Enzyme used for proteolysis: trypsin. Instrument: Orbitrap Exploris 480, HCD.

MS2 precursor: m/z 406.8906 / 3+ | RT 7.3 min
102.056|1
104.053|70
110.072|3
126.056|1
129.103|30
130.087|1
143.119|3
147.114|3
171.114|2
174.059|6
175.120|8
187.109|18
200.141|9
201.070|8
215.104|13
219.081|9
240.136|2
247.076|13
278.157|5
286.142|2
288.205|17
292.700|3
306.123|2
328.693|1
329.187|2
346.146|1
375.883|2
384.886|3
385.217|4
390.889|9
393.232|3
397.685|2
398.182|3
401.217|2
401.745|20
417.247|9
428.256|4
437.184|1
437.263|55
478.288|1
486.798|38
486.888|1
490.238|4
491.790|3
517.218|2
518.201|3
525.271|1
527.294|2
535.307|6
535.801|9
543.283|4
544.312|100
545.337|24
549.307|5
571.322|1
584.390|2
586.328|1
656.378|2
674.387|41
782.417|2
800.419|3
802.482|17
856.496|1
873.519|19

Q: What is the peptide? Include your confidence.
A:
#1 MDVAKEKELR [0.99]

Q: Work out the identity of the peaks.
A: [(102.056, "Imm-E"), (104.053, "Imm-M"), (143.119, "int(VA-CO)"), (171.114, "int(VA)"), (175.120, "y1"), (187.109, "int(DV-CO)"), (200.141, "int(AK)"), (215.104, "int(DV)"), (219.081, "a2"), (247.076, "b2"), (286.142, "int(DVA)"), (288.205, "y2"), (328.693, "y5-H2O 2+"), (329.187, "y5-NH3 2+"), (346.146, "b3"), (393.232, "y6-NH3 2+"), (401.217, "p-NH3 3+"), (401.745, "y6 2+"), (417.247, "y3"), (428.256, "y7-H2O 2+"), (437.263, "y7 2+"), (478.288, "y8-NH3 2+"), (486.798, "y8 2+"), (535.307, "y9-H2O 2+"), (535.801, "y9-NH3 2+"), (544.312, "y9 2+"), (656.378, "y5-H2O"), (674.387, "y5"), (802.482, "y6"), (856.496, "y7-NH3"), (873.519, "y7")]

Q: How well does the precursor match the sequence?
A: The error is +5.0 ppm relative to the theoretical m/z of 406.8885.

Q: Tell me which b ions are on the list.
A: b2 and b3.

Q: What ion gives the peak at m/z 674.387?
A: Peak m/z 674.387 -> y5: the last 5 residues (EKELR), charge 1+.

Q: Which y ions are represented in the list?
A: y1, y2, y3, y5, y6, y7, y8 and y9.